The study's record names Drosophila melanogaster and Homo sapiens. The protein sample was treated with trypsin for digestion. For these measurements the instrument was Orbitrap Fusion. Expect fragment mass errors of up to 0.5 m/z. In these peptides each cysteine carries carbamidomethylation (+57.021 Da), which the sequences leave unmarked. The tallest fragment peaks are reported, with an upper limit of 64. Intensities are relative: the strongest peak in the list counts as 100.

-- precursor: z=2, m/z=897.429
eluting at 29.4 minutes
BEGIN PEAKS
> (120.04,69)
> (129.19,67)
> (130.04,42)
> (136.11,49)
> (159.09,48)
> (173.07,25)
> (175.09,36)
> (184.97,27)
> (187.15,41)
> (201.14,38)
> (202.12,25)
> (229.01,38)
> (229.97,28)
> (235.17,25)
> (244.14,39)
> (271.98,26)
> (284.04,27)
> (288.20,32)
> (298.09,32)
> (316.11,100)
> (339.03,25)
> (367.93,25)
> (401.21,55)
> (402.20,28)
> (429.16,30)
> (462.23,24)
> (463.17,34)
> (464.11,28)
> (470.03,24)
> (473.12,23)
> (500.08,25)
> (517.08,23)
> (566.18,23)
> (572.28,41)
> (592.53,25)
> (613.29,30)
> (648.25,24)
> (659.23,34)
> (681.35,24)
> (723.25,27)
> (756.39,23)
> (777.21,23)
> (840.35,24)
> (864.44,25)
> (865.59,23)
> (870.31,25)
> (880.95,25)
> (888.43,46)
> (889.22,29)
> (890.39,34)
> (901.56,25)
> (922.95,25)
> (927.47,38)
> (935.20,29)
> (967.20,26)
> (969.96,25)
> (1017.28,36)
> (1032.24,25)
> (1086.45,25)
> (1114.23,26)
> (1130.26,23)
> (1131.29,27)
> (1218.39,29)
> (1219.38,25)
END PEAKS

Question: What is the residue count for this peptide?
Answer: Peptide length = 15 residues.

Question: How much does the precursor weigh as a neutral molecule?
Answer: 1792.843 Da, obtained as 2 × (m/z − 1.00728).

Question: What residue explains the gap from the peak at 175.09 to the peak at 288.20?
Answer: Delta = 113.11; match: leucine or isoleucine (L/I) (residue mass 113.08).

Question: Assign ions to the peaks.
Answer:
175.09,y1
288.20,y2
402.20,y3
473.12,y4
659.23,y5
566.18,y9++
1218.39,y10
201.14,b2
316.11,b3
429.16,b4
756.39,y6-NH3
298.09,b3-H2O
173.07,a2
401.21,a4
120.04,immonium F
159.09,immonium W
1219.38,y10 isotope

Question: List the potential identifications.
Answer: LSDIFSDQDNWANLR
Assignment confidence: very high
Close rivals: -

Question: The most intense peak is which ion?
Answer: Peak at m/z 316.11, assigned b3: the first 3 residues (LSD), charge 1+.

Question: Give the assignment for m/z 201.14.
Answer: The peak at m/z 201.14 is assigned to b2, which represents the first 2 residues (LS), charge 1+.